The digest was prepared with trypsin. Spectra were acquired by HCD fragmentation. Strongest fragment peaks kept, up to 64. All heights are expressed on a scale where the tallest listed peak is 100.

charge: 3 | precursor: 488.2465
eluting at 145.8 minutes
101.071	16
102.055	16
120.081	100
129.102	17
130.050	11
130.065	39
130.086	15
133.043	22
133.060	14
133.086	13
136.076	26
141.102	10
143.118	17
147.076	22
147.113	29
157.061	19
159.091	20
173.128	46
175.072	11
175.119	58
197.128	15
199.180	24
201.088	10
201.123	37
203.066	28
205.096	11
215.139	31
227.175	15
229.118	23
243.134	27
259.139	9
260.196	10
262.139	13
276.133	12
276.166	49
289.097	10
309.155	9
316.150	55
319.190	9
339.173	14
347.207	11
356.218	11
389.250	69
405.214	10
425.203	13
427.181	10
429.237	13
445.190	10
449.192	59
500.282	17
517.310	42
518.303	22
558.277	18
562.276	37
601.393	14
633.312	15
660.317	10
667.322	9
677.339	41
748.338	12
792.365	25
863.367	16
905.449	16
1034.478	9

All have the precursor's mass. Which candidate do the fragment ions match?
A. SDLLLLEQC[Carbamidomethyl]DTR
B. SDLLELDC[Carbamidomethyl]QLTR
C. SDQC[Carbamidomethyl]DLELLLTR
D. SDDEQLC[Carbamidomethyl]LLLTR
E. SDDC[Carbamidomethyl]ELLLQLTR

Candidate B, SDLLELDC[Carbamidomethyl]QLTR. Count the b and y ions that match: 6 for A, 12 for B, 4 for C, 4 for D and 5 for E.

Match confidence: firm
Peak annotations: 389.250 y_3 | 175.119 y_1 | 316.150 b_3 | 276.166 y_2 | 517.310 y_4 | 677.339 y_5 | 203.066 b_2 | 792.365 y_6 | 133.043 C(cam) immonium | 558.277 b_5 | 500.282 y_4-NH3 | 905.449 y_7 | 102.055 E immonium | 101.071 Q immonium | 339.173 y_5^2 | 429.237 b_4 | 175.072 a_2 | 356.218 int LLE | 660.317 y_5-NH3 | 259.139 y_2-NH3